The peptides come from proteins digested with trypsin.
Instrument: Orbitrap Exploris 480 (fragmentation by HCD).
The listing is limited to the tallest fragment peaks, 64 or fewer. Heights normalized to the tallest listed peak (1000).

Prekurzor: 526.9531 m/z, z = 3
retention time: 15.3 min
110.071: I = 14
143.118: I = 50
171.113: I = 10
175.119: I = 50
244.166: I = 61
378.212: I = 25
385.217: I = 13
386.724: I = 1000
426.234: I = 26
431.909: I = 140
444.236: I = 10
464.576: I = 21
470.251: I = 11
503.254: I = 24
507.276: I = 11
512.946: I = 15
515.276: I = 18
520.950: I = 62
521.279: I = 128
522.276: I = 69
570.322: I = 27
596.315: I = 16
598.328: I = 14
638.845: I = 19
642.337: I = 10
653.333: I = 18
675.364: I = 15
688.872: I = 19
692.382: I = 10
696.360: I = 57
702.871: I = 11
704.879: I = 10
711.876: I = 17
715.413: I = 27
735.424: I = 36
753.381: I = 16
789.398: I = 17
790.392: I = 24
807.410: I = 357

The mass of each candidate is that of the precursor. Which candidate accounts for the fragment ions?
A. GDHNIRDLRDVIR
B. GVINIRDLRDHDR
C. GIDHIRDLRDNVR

C

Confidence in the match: near certain
Assignments: 110.071 -> imm(H) | 143.118 -> a(2) | 171.113 -> b(2) | 175.119 -> y(1) | 378.212 -> y(6)-17(2+) | 385.217 -> int. IRD | 386.724 -> y(6)(2+) | 431.909 -> y(10)(3+) | 444.236 -> y(7)(2+) | 470.251 -> y(11)(3+) | 503.254 -> y(4) | 520.950 -> parent-18(3+) | 521.279 -> parent-17(3+) | 522.276 -> int. DHIR | 570.322 -> y(9)-17(2+) | 596.315 -> b(10)(2+) | 638.845 -> y(10)-17(2+) | 642.337 -> y(5)-17 | 653.333 -> b(11)(2+) | 675.364 -> b(6)-17 | 692.382 -> b(6) | 696.360 -> y(11)-17(2+) | 702.871 -> b(12)(2+) | 704.879 -> y(11)(2+) | 789.398 -> b(7)-18 | 807.410 -> b(7)